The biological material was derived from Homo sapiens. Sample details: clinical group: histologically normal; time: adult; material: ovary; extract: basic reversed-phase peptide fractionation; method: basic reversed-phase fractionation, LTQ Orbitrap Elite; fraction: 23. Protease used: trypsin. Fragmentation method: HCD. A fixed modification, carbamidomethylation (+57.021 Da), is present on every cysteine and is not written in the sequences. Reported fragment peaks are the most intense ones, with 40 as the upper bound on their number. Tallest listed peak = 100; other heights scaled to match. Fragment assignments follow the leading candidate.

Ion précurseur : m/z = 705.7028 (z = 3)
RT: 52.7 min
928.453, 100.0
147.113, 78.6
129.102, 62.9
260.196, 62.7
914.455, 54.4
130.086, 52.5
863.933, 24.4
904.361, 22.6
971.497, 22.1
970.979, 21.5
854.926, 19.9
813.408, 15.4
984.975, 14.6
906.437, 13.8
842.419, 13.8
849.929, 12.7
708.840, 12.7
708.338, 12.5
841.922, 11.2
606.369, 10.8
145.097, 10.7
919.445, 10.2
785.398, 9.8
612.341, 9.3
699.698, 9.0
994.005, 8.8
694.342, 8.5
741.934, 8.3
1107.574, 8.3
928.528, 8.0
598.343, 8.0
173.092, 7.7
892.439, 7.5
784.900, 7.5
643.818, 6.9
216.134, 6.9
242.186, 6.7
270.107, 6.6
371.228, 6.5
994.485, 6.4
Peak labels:
147.113 → y1
260.196 → y2
606.369 → y10++
741.934 → y12++
173.092 → b2
904.361 → b8
643.818 → b11++
708.338 → b12++
813.408 → b14++
863.933 → b15++
928.453 → b16++
129.102 → y1-H2O
130.086 → y1-NH3
242.186 → y2-H2O
371.228 → y3-H2O
270.107 → b3-H2O
854.926 → b15-H2O++
919.445 → b16-H2O++
145.097 → a2
699.698 → parent-H2O+++
708.840 → b12++ iso1
What it could be:
  ATDETDRDIIREPLTELK (99%)
Formula: C89H151N25O34
Precursor error: +0.5 ppm
Protein: Microtubule-actin cross-linking factor 1, isoforms 6/7 (MACF1, O94854)
Position in protein: 2311-2328
Organism: Homo sapiens
Observed mass: 2114.087 Da
Stretches of unproven order: A1-T2, D3-D6, R7-D8, I9-R11, P13-L14